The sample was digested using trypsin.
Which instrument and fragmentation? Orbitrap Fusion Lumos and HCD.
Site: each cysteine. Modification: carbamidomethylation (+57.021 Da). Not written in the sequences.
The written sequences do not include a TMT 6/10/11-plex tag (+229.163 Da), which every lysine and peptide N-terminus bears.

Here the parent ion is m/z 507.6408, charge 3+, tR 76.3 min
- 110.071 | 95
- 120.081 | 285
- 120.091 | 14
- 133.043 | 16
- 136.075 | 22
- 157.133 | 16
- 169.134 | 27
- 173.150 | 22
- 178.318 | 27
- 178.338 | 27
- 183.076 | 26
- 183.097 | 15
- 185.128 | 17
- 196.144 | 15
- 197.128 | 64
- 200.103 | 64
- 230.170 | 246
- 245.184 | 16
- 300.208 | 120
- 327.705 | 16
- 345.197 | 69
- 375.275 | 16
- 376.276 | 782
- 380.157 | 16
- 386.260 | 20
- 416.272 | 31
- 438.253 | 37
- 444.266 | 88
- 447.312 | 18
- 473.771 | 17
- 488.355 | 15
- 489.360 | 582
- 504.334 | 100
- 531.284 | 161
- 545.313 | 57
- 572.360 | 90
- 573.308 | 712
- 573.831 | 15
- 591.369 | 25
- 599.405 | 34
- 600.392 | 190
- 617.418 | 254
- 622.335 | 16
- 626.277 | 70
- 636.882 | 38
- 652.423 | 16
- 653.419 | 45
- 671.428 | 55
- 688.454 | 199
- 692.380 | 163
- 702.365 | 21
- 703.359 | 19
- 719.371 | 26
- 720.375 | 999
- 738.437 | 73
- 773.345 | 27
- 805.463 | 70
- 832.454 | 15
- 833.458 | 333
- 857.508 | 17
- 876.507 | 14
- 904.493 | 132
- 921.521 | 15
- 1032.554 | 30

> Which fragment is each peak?
376.276,y1+
489.360,y2+
245.184,y2++
617.418,y3+
688.454,y4+
345.197,b1+
444.266,b2+
573.308,b3+
720.375,b4+
833.458,b5+
904.493,b6+
1032.554,b7+
599.405,y3-H2O+
600.392,y3-NH3+
671.428,y4-NH3+
702.365,b4-H2O+
416.272,a2+
545.313,a3+
692.380,a4+
805.463,a5+
876.507,a6+
157.133,int LA-CO
185.128,int LA
200.103,int AQ
120.081,immonium F
230.170,cleaved tag

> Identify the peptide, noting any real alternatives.
DVEFLAQLK
Match probability: 0.99
Other candidates: none

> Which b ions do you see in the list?
b1, b2, b3, b4, b5, b6 and b7.